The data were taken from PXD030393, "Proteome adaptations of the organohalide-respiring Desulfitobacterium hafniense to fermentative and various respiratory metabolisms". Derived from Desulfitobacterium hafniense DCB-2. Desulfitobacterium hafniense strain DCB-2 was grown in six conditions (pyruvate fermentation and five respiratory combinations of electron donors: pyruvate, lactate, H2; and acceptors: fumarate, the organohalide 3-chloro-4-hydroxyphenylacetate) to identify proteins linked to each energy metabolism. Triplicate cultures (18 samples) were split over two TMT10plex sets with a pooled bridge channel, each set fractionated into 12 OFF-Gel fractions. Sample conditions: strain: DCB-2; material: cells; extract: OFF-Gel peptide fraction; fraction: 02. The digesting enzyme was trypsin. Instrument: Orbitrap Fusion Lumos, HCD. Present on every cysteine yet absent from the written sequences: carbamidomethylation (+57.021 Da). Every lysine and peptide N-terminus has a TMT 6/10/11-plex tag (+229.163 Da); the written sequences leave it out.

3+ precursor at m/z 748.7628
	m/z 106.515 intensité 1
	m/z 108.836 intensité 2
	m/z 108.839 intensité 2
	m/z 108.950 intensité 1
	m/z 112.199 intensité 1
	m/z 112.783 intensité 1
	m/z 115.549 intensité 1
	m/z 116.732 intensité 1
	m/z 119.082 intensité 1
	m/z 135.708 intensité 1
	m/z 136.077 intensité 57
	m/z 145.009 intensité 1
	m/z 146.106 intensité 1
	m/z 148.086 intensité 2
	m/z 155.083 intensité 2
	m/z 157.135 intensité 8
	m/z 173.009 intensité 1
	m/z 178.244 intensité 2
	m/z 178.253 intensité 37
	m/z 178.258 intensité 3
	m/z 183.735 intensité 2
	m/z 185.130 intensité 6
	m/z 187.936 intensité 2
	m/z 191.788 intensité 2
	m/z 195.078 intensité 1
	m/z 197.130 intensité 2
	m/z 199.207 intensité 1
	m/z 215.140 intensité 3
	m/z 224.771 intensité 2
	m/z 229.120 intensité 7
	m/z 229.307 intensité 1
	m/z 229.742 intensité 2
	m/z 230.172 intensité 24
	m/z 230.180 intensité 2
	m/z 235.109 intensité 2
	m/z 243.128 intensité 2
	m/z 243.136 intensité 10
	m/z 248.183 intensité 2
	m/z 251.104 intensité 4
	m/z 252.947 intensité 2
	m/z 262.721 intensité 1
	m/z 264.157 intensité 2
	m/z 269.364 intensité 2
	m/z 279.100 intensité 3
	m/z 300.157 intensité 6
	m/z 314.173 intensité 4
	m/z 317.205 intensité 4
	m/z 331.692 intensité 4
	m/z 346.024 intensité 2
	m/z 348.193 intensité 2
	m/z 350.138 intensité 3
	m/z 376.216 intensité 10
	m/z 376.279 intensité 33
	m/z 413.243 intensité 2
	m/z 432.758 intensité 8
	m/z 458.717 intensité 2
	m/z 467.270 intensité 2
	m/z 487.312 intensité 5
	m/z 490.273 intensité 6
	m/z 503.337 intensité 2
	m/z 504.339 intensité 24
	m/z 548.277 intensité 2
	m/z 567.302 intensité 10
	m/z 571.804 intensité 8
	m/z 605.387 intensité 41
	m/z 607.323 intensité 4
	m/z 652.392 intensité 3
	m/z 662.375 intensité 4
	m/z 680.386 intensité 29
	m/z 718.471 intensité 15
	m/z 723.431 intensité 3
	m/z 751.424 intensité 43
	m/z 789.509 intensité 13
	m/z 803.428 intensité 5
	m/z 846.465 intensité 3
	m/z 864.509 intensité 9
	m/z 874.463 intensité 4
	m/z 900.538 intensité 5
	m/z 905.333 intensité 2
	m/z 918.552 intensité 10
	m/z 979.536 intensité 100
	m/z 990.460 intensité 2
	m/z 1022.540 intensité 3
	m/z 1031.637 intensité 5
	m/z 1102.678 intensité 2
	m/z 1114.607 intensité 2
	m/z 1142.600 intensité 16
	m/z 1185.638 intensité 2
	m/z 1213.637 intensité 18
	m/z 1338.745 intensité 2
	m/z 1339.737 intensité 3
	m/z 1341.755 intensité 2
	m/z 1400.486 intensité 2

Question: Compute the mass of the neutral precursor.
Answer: 2243.267 Da, obtained as 3 × (m/z − 1.00728).

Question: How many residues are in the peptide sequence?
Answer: Number of residues: 16.

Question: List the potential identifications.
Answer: SYSLALDYALEALTQK
Certainty: 0.99

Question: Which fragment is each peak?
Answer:
mz,ion
979.54,b7
136.08,Y immonium
751.42,b5
605.39,y3
376.28,y1
680.39,b4
230.17,intact tag
504.34,y2
1213.64,b9
1142.60,b8
718.47,y4
789.51,y5
918.55,y6
243.14,internal LE
567.30,b3
864.51,b6
157.14,internal LA-CO
229.12,internal LD
185.13,internal LA
300.16,internal ALD
1031.64,y7
487.31,y2-NH3
900.54,y6-H2O
662.38,b4-H2O
317.21,b1
251.10,internal YS
314.17,internal ALE
652.39,a4
350.14,internal DYA
279.10,internal DY
215.14,internal LT
723.43,a5
1114.61,a8
235.11,internal YA
197.13,internal LT-H2O
348.19,internal YAL
1102.68,y8
1185.64,a9
413.24,internal LALD

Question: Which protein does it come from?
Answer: 3-dehydroquinate dehydratase (aroQ, B8FQ77), residues 130 to 145.

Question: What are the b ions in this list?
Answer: b1, b3, b4, b5, b6, b7, b8 and b9.